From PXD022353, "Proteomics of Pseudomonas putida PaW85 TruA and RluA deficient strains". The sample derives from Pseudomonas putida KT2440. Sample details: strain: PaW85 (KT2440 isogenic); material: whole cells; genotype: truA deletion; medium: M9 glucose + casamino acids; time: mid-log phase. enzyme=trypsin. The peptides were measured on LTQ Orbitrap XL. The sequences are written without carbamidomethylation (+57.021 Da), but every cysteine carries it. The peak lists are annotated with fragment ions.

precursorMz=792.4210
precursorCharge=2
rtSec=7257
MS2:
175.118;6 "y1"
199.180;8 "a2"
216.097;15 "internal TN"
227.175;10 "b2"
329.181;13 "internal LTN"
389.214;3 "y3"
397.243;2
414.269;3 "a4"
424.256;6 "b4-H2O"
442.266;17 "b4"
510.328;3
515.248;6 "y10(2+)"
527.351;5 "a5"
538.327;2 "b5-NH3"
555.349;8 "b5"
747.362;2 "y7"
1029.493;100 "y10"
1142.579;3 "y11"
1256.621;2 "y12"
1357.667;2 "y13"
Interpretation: ILTNIPNATAADVDR [99%]
Chemical formula: C67H114N20O24; Calculated mass: 1582.8315 Da; Explained intensity: 98%; Bonds covered: 7 of 14; Protein match: Aldehyde dehydrogenase (aldA, Q88K06); Organism: Pseudomonas putida; Order not shown by the fragments: P6-A8, T9-D12, V13-D14